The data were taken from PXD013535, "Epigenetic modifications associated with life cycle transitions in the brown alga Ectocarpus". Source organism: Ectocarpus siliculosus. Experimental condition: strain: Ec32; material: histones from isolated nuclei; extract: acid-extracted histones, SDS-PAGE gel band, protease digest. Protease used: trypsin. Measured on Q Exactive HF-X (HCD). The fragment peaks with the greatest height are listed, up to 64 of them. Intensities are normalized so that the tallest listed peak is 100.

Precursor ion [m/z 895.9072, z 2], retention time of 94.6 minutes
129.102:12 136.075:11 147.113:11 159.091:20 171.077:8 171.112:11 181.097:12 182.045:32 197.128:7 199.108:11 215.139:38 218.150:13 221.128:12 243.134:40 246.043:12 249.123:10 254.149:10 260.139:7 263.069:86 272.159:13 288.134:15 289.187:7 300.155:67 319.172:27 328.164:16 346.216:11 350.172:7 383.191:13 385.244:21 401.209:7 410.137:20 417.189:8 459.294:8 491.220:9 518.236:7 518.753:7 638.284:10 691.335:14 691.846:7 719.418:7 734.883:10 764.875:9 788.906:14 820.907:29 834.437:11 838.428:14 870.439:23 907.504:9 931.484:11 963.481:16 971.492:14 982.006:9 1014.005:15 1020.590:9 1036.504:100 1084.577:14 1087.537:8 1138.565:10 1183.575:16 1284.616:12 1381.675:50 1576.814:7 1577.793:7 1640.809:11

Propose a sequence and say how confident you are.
{"DM[+15.9949]FPTFPTSLFGDGSR": 0.99}

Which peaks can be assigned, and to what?
319.17	y3
491.22	y5
638.28	y6
1036.50	y10
518.75	y10++
1183.58	y11
1284.62	y12
1381.68	y13
691.34	y13++
764.88	y14++
263.07	b2
410.14	b3
Probably mixed in: LEGLTFTWVGDGNNVLHDLM[+15.9949]LGAAK, 3+, precursor 896.46. Ions: y1 147.11, y2 218.15, b2 243.13, y3 289.19, b3 300.16, y5 459.29, y8 834.44, y9 971.49, y10 1084.58, y16 1640.81